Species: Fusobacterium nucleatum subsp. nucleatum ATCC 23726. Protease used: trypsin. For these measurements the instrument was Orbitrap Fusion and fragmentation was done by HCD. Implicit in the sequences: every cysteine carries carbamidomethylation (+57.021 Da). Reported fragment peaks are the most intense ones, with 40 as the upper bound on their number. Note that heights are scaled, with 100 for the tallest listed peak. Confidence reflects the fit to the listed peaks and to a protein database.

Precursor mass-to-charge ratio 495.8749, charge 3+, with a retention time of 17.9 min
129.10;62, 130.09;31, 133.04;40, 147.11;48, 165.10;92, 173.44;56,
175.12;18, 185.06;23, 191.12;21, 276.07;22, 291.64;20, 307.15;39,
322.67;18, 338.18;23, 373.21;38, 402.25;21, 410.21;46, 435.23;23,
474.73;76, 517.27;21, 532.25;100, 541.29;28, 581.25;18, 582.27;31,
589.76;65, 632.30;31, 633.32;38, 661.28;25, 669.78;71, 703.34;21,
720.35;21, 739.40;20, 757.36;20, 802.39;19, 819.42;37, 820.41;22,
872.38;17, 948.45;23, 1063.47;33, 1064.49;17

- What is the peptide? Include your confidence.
  FCDN(+0.98)EVREQCK (0.99)

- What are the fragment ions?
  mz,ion
129.10,y1-H2O
130.09,y1-NH3
133.04,imm C(cam)
147.11,y1
276.07,int(CD)
307.15,y2
410.21,y6 2+
474.73,y7 2+
532.25,y8 2+
581.25,b9-H2O 2+
589.76,y9 2+
669.78,y10 2+
720.35,y5
802.39,y6-NH3
819.42,y6
948.45,y7
1063.47,y8

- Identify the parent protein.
  Acyl-CoA dehydrogenase, C-terminal domain protein (acdA, D5REL3), residues 19 to 29.

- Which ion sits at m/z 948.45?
  At m/z 948.45: y7, corresponding to the last 7 residues (EVREQCK), charge 1+.

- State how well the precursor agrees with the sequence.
  m/z (calc) = 495.8747; error = +0.3 ppm.

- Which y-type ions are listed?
  y1, y2, y5, y6, y7, y8, y9 and y10.